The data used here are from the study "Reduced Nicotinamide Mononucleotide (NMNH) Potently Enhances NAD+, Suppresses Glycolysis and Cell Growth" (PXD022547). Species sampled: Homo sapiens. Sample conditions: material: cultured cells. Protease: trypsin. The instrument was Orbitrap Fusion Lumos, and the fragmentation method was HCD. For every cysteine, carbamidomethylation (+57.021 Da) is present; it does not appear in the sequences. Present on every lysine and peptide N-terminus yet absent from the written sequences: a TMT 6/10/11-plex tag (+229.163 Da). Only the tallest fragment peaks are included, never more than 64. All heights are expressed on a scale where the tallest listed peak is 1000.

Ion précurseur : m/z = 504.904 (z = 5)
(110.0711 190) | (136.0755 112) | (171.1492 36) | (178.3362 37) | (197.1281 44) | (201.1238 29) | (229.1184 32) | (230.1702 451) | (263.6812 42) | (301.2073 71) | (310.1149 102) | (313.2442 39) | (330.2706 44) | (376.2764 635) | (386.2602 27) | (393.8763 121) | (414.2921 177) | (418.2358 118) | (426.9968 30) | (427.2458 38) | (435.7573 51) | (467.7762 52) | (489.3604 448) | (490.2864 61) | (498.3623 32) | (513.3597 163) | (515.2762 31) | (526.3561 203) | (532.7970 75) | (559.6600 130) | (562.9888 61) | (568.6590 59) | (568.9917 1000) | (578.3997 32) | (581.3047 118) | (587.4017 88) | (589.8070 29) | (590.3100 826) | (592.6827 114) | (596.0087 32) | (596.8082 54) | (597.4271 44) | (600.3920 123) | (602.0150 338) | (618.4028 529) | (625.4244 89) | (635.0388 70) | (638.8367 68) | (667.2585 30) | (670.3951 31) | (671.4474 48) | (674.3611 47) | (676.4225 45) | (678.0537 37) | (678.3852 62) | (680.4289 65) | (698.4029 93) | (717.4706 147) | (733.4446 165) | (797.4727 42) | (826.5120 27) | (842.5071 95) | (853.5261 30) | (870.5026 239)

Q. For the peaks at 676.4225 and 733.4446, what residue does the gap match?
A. It works out to 57.0221, which fits glycine (G) (residue mass 57.0215).

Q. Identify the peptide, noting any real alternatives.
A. ALVYGHHGDPAKVVELK [99%]

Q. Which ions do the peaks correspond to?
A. 376.28 is y1, 489.36 is y2, 618.40 is y3, 717.47 is y4, 587.40 is y6++, 671.45 is y8++, 301.21 is b1, 414.29 is b2, 513.36 is b3, 676.42 is b4, 733.44 is b5, 870.50 is b6, 435.76 is b6++, 532.80 is b8++, 590.31 is b9++, 393.88 is b9+++, 638.84 is b10++, 674.36 is b11++, 568.99 is b12+++, 602.02 is b13+++, 635.04 is b14+++, 678.05 is b15+++, 600.39 is y3-H2O, 578.40 is y6-H2O++, 581.30 is b9-H2O++, 842.51 is a6, 201.12 is int VE-CO, 229.12 is int VE, 310.11 is int HGD, 526.36 is int PAK, 625.42 is int PAKV, 110.07 is imm. H, 136.08 is imm. Y, 230.17 is whole tag, 678.39 is b15+++ 13C

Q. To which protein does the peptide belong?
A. Enoyl-[acyl-carrier-protein] reductase, mitochondrial (MECR, Q9BV79), residues 45 to 61.

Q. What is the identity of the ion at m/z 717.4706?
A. The m/z 717.4706 peak is y4, meaning the last 4 residues (VELK), charge 1+.

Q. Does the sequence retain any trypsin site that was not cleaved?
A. n = 1; after K12.

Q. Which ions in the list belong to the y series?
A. y1, y2, y3, y4, y6 and y8.